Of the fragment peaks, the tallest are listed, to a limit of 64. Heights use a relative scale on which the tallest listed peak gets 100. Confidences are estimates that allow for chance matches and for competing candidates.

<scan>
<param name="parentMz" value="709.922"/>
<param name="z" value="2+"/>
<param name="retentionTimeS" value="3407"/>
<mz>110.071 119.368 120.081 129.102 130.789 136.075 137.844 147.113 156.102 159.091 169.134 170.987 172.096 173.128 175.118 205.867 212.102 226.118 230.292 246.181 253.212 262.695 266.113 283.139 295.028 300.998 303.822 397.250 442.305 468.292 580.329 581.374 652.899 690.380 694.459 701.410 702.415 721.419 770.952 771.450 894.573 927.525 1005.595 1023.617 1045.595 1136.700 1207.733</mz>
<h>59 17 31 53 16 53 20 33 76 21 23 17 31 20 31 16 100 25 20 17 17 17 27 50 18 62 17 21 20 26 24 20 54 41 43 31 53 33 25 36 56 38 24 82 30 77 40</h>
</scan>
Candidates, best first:
  NPALEK[+72.0211]LLAHIK - strong, 90%
Calculated mass: 1417.8293 Da | Explained intensity: 48% | Protein: 60S acidic ribosomal protein P0 (LOC113202923, A0A6J1RW12) | Location: 72-83
Annotation: 212.102 = b2 | 1023.617 = y8 | 1136.700 = y9 | 110.071 = H immonium | 894.573 = y7 | 652.899 = y11++ | 129.102 = y1-H2O | 283.139 = b3 | 694.459 = y6 | 1207.733 = y10 | 147.113 = y1 | 701.410 = precursor-NH3++ | 266.113 = b3-NH3 | 468.292 = y4 | 580.329 = b10++ | 397.250 = y3 | 581.374 = y5

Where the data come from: The sample was sourced from Frankliniella sp. BIOUG14947-G11. Experimental condition: material: whole insect; extract: anti-lactyllysine immunoaffinity enrichment. The protein sample was treated with trypsin for digestion. Fragment spectra were generated by HCD and measured on Q Exactive HF.